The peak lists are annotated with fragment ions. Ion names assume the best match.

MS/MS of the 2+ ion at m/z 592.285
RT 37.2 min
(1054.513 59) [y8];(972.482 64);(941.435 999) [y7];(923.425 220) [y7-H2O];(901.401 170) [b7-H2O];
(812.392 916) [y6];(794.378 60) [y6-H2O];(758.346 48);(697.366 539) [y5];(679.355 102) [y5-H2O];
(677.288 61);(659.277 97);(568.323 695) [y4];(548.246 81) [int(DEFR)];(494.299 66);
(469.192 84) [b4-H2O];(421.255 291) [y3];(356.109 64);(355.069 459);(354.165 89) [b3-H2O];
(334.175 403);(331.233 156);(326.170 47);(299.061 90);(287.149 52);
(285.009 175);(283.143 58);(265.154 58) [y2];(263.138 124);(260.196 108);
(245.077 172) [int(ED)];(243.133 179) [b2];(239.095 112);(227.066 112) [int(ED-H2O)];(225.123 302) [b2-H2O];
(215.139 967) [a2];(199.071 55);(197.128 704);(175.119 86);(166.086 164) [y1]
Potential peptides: {"ELEDEFRVF": 0.99}
Monoisotopic mass: 1182.5557 Da; Bonds covered: 8 of 8; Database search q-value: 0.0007; Observed mass: 1182.555 Da

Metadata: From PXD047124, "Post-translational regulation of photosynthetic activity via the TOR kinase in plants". Sample origin: Nicotiana benthamiana. Recorded for this sample: material: leaf; treatment: AZD-8055 (TOR inhibitor); dose: 10 µM. Digestion protease: trypsin. For these measurements the instrument was Q Exactive and fragmentation was done by HCD.